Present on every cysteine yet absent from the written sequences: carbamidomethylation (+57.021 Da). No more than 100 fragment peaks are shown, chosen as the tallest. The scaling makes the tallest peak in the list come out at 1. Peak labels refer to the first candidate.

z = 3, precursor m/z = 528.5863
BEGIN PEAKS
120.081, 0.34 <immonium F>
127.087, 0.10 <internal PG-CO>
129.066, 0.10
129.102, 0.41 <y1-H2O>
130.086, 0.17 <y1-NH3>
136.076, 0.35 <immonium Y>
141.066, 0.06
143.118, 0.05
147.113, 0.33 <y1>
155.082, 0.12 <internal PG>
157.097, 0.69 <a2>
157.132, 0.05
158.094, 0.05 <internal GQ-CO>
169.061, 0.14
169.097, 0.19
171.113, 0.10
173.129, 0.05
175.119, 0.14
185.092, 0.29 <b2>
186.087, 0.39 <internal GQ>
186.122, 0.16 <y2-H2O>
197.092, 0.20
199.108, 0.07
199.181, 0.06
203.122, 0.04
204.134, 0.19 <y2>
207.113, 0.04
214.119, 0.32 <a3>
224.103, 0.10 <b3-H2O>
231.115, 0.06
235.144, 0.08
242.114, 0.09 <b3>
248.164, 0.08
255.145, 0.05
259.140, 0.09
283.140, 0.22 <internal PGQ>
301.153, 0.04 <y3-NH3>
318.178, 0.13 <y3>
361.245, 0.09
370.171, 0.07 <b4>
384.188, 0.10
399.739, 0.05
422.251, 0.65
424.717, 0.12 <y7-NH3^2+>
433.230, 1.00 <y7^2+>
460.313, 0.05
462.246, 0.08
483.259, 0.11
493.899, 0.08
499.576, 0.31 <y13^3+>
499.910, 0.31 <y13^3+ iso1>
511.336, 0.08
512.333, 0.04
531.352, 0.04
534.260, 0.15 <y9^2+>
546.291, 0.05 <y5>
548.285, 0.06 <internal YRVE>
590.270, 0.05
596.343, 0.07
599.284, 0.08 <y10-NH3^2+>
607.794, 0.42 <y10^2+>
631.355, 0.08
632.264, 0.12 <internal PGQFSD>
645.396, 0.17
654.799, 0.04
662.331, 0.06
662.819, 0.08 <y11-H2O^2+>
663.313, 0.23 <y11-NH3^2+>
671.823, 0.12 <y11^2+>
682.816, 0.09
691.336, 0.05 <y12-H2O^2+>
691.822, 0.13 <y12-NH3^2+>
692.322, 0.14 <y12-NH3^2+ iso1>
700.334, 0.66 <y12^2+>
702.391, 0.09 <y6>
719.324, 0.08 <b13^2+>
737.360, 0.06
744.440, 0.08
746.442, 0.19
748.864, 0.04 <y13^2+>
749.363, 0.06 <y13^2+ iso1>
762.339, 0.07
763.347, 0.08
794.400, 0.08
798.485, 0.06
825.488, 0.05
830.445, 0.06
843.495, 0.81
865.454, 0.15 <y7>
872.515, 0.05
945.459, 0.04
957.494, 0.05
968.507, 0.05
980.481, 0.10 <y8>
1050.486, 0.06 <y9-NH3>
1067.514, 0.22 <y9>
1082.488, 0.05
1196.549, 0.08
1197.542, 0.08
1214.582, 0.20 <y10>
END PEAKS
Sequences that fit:
1. SPGQFSDYRVENGK, 0.99
PTMs: none
Chemical formula: C68H102N20O24
Monoisotopic mass: 1582.7376 Da
Mass error: -0.3 ppm
Source protein: Protein LEG1 homolog (LOC100511607, A0A8D0JDK0)
Location: 37-50
Organism: Sus scrofa
Precursor neutral mass: 1582.737 Da

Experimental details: Protein digestion was performed with trypsin. Acquired on Q Exactive HF with HCD.